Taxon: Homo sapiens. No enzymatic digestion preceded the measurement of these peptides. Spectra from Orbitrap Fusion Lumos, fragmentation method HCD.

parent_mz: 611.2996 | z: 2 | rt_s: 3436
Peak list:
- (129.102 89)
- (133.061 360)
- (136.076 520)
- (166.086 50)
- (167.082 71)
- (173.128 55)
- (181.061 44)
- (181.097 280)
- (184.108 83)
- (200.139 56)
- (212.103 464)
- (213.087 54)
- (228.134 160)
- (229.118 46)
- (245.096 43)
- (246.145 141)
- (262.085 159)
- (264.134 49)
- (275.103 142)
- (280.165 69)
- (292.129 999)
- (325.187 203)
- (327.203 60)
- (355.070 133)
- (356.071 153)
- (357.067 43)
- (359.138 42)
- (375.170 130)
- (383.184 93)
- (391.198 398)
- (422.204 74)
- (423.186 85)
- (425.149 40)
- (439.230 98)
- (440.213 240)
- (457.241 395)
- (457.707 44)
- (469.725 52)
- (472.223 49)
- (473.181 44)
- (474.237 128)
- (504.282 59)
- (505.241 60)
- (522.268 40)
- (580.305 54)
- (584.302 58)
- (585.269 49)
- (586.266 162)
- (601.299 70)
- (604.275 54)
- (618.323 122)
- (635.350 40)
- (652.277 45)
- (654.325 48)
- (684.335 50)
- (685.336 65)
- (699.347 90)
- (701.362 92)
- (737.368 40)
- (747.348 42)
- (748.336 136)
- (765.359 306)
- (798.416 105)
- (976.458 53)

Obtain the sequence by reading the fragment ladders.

Neutral precursor mass: 1220.585 Da, from m/z 611.2996 at charge 2+.

In the y series, reading runs from the C-terminus and begins at water plus a proton (19.018):
y1 133.061: +114.043 = N
y2 246.145: +113.084 = L/I
y4 457.241: +211.096 = maybe N + P; order not shown
y5 604.275: +147.034 = M(+15.99)
From the last y ion to the whole peptide (MH+): 617.32 = a stretch of undetermined residues

Take a proton (1.007) as the start and read the b series from the N-terminus:
b2 292.129: +291.122 = maybe Q + Y; order not shown
b3 391.198: +99.069 = V
b4 504.282: +113.084 = L/I
b5 618.323: +114.041 = N
b6 765.359: +147.036 = M(+15.99)
b8 976.458: +211.099 = maybe N + P; order not shown
How far from the last b ion to MH+ minus water? 227.12 = maybe A + R, or L/I + N, or Q + V; order not shown

Combined: [291.122]VLNM[Oxidation][211.099]LN. These steps give only the mass of each gap. Any L could be I.

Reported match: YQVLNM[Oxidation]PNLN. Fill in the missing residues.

The gap of 291.122 is YQ, calculated 291.122.
The gap of 211.099 is PN, calculated 211.096.
Total: 1220.586 Da calculated, 1220.585 Da from the precursor.

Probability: 99%
Peak identities: 292.129 -> b2 | 136.076 -> imm Y | 212.103 -> int(PN) | 391.198 -> b3 | 457.241 -> y4 | 133.061 -> y1 | 765.359 -> b6 | 440.213 -> y4-NH3 | 325.187 -> int(PNL) | 228.134 -> y2-H2O | 262.085 -> int(NM[Oxidation]) | 275.103 -> b2-NH3 | 246.145 -> y2 | 748.336 -> b6-NH3 | 375.170 -> int(LNM[Oxidation]) | 474.237 -> int(VLNM[Oxidation]) | 618.323 -> b5 | 798.416 -> b7-CH4SO | 439.230 -> y4-H2O | 701.362 -> b6-CH4SO | 184.108 -> int(PN-CO) | 601.299 -> b5-NH3 | 327.203 -> int(VLN) | 504.282 -> b4 | 604.275 -> y5 | 976.458 -> b8 | 264.134 -> a2 | 472.223 -> int(LNM[Oxidation]P) | 654.325 -> y6-CH4SO | 229.118 -> y2-NH3 | 473.181 -> int(NM[Oxidation]PN) | 245.096 -> int(M[Oxidation]P) | 359.138 -> int(NM[Oxidation]P) | 747.348 -> b6-H2O | 737.368 -> a6